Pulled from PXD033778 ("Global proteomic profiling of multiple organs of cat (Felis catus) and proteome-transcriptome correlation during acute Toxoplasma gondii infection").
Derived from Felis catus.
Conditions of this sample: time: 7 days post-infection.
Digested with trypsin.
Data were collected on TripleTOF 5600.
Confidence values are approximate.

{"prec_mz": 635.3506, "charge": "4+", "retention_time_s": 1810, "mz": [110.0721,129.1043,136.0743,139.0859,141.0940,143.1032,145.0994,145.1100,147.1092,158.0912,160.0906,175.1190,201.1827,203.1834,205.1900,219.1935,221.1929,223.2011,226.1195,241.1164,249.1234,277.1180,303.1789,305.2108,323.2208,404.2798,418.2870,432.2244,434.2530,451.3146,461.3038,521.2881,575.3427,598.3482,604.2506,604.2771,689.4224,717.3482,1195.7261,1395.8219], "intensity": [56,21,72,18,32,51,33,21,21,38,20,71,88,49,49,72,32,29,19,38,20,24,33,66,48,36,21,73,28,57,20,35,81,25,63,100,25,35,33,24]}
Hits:
- [+304.2054]-ESLK[+304.2054]ELSLAGNALGDEGAR	0.99
Mods: an iTRAQ 8-plex tag on the N-terminus and an iTRAQ 8-plex tag on K4; Formula: C94[13C]14H184N30[15N]2O37; Mass error: -7.0 ppm; Intensity explained: 33%; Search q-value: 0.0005; Protein: Ribonuclease inhibitor (RNH1, A0ABI7W5Q9); Taxon: Felis catus; Observed mass: 2537.373 Da; Order taken from the database: L3-E5, L6-S7, L8-A12, G14-D15, G17-A18
What each peak is:
y1-NH3 158.0912
y1 175.1190
y3 303.1789
whole tag 305.2108
y4 432.2244
b1 434.2530
b2 521.2881
y6 604.2771
b7-H2O++ 689.4224
y7 717.3482
b5 1195.7261
b7 1395.8219